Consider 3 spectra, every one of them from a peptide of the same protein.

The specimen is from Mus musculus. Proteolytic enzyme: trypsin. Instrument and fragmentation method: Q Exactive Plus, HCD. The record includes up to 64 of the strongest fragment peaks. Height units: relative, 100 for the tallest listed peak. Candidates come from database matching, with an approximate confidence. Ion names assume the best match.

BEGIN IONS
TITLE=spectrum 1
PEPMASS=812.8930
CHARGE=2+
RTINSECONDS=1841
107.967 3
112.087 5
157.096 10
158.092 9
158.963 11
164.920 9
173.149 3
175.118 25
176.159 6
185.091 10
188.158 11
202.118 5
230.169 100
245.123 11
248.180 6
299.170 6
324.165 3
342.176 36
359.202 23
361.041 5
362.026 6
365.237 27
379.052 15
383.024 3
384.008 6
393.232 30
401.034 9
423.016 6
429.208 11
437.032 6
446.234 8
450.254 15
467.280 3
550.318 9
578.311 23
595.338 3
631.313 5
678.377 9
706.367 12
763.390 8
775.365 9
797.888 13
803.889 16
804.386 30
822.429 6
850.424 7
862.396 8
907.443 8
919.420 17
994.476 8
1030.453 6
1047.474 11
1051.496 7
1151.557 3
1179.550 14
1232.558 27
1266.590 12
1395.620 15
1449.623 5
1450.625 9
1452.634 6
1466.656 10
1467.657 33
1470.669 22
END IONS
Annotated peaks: y(1) +R at 175.118, y(3) +PS at 359.202, y(4) +S at 446.234, y(6) +GQ at 631.313, y(8) +GS at 775.365, y(9) +S at 862.396, y(10) +G at 919.420, y(11) +Q at 1047.474, y(13) +GQ at 1232.558, b(1) +[TMT6plex]-Y at 393.232, b(2) +G at 450.254, b(3) +Q at 578.311, b(4) +Q at 706.367, b(5) +G at 763.390, b(6) +S at 850.424, b(7) +G at 907.443, b(8) +S at 994.476, b(9) +G at 1051.496, b(10) +Q at 1179.550, b(11) +S at 1266.590, y(1)-NH3 at 158.092, y(2)-NH3 at 245.123, y(3)-NH3 at 342.176, y(4)-NH3 at 429.208, y(11)-NH3 at 1030.453, a(1) at 365.237, a(3) at 550.318, a(4) at 678.377, a(6) at 822.429, a(10) at 1151.557, p-H2O 2+ at 803.889, p-NH3 2+ at 804.386, internal SP-CO at 157.096, internal SP at 185.091, imm. R-NH3 at 112.087, intact tag at 230.169
Best match: [TMT6plex]-YGQQGSGSGQSPSR, 99%

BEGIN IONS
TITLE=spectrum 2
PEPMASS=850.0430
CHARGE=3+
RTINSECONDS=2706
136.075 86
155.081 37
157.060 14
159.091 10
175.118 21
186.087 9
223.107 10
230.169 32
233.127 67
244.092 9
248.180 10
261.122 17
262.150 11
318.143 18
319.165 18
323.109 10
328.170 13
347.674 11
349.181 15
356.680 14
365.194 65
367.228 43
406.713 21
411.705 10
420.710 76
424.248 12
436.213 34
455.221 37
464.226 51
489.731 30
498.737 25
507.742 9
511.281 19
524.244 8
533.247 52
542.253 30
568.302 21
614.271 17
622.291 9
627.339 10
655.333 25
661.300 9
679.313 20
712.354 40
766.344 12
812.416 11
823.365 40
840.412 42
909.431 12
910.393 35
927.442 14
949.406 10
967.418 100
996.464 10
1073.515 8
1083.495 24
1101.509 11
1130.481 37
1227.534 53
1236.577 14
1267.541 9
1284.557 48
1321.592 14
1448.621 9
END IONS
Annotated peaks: y(1) +R at 175.118, y(2) +S at 262.150, y(3) +S at 349.181, y(4) +S at 436.213, y(5) +W at 622.291, y(6) +G at 679.313, y(7) +S at 766.344, y(8) +G at 823.365, y(9) +S at 910.393, y(10) +G at 967.418, y(11) +Y at 1130.481, y(12) +P at 1227.534, y(12) 2+ at 614.271, y(13) +G at 1284.557, b(1) +[TMT6plex]-H at 367.228, b(2) +G at 424.248, b(3) +S at 511.281, b(4) +G at 568.302, b(5) +S at 655.333, b(5) 2+ at 328.170, b(6) +G at 712.354, b(6) 2+ at 356.680, b(7) +Q at 840.412, b(7) 2+ at 420.710, b(8) +S at 927.442, b(8) 2+ at 464.226, b(9) 2+ +S at 507.742, b(10) +S at 1101.509, b(12) +YG at 1321.592, b(12) 2+ at 661.300, y(10)-H2O at 949.406, b(5)-H2O 2+ at 319.165, b(6)-H2O 2+ at 347.674, b(7)-H2O 2+ at 411.705, b(8)-H2O at 909.431, b(8)-H2O 2+ at 455.221, b(9)-H2O at 996.464, b(9)-H2O 2+ at 498.737, b(10)-H2O at 1083.495, b(10)-H2O 2+ at 542.253, a(5) at 627.339, a(7) at 812.416, a(10) at 1073.515, internal GP at 155.081, internal GQ at 186.087, internal PY-CO at 233.127, internal PY at 261.122, internal YGP at 318.143, imm. Y at 136.075, imm. W at 159.091, intact tag at 230.169
Best match: [TMT6plex]-HGSGSGQSSSYGPYGSGSGWSSSR, 99%

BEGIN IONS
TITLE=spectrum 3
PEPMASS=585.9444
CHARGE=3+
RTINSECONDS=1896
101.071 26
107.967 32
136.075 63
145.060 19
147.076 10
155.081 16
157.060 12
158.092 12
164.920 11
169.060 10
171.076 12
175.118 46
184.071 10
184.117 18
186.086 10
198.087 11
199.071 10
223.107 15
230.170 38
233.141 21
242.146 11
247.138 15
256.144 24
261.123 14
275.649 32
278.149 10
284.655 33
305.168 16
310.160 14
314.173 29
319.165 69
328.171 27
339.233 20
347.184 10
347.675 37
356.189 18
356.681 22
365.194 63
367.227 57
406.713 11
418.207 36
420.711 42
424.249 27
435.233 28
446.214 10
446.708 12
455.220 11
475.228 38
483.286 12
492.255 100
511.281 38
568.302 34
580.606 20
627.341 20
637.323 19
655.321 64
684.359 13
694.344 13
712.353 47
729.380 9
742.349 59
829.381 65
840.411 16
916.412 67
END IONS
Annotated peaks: y(1) +R at 175.118, y(3) +PY at 435.233, y(4) +G at 492.255, y(5) +Y at 655.321, y(6) +S at 742.349, y(7) +S at 829.381, y(8) +S at 916.412, b(1) +[TMT6plex]-H at 367.227, b(1) 2+ at 184.117, b(2) +G at 424.249, b(3) +S at 511.281, b(3) 2+ at 256.144, b(4) +G at 568.302, b(4) 2+ at 284.655, b(5) 2+ +S at 328.171, b(6) +G at 712.353, b(6) 2+ at 356.681, b(7) +Q at 840.411, b(7) 2+ at 420.711, y(1)-NH3 at 158.092, y(3)-NH3 at 418.207, y(4)-NH3 at 475.228, b(3)-H2O 2+ at 247.138, b(4)-H2O 2+ at 275.649, b(5)-H2O at 637.323, b(5)-H2O 2+ at 319.165, b(6)-H2O at 694.344, b(6)-H2O 2+ at 347.675, b(8)-H2O 2+ at 455.220, a(1) at 339.233, a(3) at 483.286, a(6) at 684.359, internal GS at 145.060, internal GP at 155.081, internal GQ at 186.086, internal PY at 261.123, imm. Q at 101.071, imm. Y at 136.075, intact tag at 230.170
Best match: [TMT6plex]-HGSGSGQSSSYGPYR, 99%

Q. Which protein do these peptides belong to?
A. Hornerin (HRNR, Q86YZ3, Homo sapiens).